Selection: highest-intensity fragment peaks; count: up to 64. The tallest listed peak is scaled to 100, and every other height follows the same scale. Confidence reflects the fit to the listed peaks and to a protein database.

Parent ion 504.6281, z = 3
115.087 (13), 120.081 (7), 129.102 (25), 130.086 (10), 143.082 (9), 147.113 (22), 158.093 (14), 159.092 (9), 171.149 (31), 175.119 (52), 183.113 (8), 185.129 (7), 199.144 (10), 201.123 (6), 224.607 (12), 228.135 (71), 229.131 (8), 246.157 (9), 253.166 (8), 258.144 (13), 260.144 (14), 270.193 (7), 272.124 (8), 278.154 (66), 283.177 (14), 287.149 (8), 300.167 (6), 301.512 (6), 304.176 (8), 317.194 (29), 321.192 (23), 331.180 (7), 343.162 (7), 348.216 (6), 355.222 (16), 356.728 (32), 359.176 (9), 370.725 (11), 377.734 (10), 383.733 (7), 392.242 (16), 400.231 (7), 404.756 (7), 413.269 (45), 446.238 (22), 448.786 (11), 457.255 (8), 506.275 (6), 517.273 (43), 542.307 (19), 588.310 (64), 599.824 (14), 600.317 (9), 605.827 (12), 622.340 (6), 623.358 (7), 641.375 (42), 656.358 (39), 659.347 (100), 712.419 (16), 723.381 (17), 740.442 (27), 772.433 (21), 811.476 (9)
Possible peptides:
1. IRKQDVIAAAEAAR	99%
Mods: none | Calculated monoisotopic mass: 1510.8580 Da | Mass error: +3.0 ppm | Neutral mass: 1510.862 Da | Order not shown by the fragments: I1-R2, K3-D5
Ions assigned: 115.09 = internal AA-CO, 143.08 = internal AA, 158.09 = y1-NH3+, 175.12 = y1+, 185.13 = internal IA, 229.13 = y2-NH3+, 246.16 = y2+, 253.17 = b2-NH3+, 270.19 = b2+, 272.12 = internal AAE, 300.17 = y3-NH3+, 317.19 = y3+, 321.19 = b5++, 343.16 = internal QDV, 370.73 = b6++, 446.24 = y4+, 517.27 = y5+, 588.31 = y6+, 623.36 = b5-H2O+, 641.38 = b5+, 659.35 = y7+, 740.44 = b6+, 772.43 = y8+

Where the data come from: The sample material stems from Streptomyces peucetius subsp. caesius. The digestion used trypsin. Peptides were fragmented with HCD and the spectra were recorded on Q Exactive HF.